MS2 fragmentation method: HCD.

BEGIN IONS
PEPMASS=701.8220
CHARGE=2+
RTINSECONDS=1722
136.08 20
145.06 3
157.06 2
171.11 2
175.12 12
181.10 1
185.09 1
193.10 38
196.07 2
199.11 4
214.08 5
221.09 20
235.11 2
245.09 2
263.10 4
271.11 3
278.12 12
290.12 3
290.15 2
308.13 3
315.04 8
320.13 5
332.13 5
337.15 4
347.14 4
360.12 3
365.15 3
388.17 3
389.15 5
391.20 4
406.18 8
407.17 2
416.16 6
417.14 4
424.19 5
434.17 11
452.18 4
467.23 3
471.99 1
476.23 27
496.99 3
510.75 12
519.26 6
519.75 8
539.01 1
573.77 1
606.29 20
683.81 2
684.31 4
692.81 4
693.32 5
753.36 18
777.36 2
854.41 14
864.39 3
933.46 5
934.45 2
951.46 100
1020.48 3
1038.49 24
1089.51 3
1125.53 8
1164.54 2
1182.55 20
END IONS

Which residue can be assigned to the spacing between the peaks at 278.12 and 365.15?
The distance between the peaks is 87.03, which fits the residue mass of serine (S), 87.03.

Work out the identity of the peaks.
136.08 is imm. Y, 145.06 is GS internal, 171.11 is PT-CO internal, 175.12 is y1, 181.10 is PT-H2O internal, 185.09 is SP internal, 193.10 is a2, 199.11 is PT internal, 221.09 is b2, 235.11 is FS internal, 278.12 is b3, 290.12 is YGS-H2O internal, 290.15 is y2, 308.13 is YGS internal, 337.15 is a4, 347.14 is b4-H2O, 365.15 is b4, 391.20 is y3, 424.19 is a5, 434.17 is b5-H2O, 452.18 is b5, 467.23 is y8-H2O²⁺, 476.23 is y8²⁺, 510.75 is y9-H2O²⁺, 519.26 is y4, 519.75 is y9²⁺, 606.29 is y5, 692.81 is prec-H2O²⁺, 693.32 is prec-H2O²⁺ 13C, 753.36 is y6, 854.41 is y7, 933.46 is y8-H2O, 951.46 is y8, 1020.48 is y9-H2O, 1038.49 is y9, 1125.53 is y10, 1164.54 is y11-H2O, 1182.55 is y11

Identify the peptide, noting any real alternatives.
1. GYGSSPTFSQTDR (99%)

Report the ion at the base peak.
For m/z 951.46, the assignment is y8: the last 8 residues (PTFSQTDR), charge 1+.

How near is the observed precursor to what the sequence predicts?
The theoretical value, m/z 701.8153, yields a relative error of +9.5 ppm.